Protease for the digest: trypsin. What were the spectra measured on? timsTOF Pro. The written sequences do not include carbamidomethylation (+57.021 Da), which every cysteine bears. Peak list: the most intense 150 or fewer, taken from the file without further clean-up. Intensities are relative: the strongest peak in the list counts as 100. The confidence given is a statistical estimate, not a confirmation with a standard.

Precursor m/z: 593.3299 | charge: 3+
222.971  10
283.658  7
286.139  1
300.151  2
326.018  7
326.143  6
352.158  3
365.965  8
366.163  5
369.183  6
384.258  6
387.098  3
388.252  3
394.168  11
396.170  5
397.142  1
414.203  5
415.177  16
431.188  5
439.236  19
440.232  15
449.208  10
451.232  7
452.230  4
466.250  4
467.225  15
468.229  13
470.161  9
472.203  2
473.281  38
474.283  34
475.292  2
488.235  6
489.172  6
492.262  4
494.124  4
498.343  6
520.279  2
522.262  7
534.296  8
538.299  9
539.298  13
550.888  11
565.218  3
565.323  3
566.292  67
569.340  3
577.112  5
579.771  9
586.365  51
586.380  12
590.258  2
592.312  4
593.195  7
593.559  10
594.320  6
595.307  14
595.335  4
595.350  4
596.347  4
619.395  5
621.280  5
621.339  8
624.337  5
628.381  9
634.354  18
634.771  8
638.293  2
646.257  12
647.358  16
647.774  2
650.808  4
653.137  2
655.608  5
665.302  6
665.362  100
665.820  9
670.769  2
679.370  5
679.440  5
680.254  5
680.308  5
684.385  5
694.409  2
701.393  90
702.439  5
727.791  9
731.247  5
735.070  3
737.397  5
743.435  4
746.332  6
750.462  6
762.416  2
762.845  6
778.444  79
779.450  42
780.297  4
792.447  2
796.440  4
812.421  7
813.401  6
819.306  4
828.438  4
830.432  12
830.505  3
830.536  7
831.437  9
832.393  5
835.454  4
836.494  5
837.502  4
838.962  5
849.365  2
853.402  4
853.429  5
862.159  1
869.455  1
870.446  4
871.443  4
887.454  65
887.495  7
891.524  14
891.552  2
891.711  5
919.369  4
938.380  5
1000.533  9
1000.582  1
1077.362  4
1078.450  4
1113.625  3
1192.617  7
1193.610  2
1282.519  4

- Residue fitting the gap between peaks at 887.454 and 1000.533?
  Observed 113.079, residue mass 113.084, matched to leucine or isoleucine (L/I).

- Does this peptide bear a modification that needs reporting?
  No modifications to list.

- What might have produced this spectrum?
  TIDHVVILGEDLGQLR (high, 99%)

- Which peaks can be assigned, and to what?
  665.362 -> b6, 701.393 -> y6, 778.444 -> b7, 566.292 -> b5, 887.454 -> y8, 586.365 -> y5, 779.450 -> b7 M+1, 473.281 -> y4, 467.225 -> b4, 891.524 -> b8, 539.298 -> b10^2, 830.432 -> y7, 449.208 -> b4-H2O, 538.299 -> a5, 831.437 -> y7 M+1, 1000.533 -> y9, 1192.617 -> b11, 812.421 -> y7-H2O, 451.232 -> DHVV internal, 813.401 -> y7-NH3, 838.962 -> y15^2, 492.262 -> y9-NH3^2, 569.340 -> y5-NH3, 1113.625 -> y10, 352.158 -> DHV internal, 869.455 -> y8-H2O, 286.139 -> DLG internal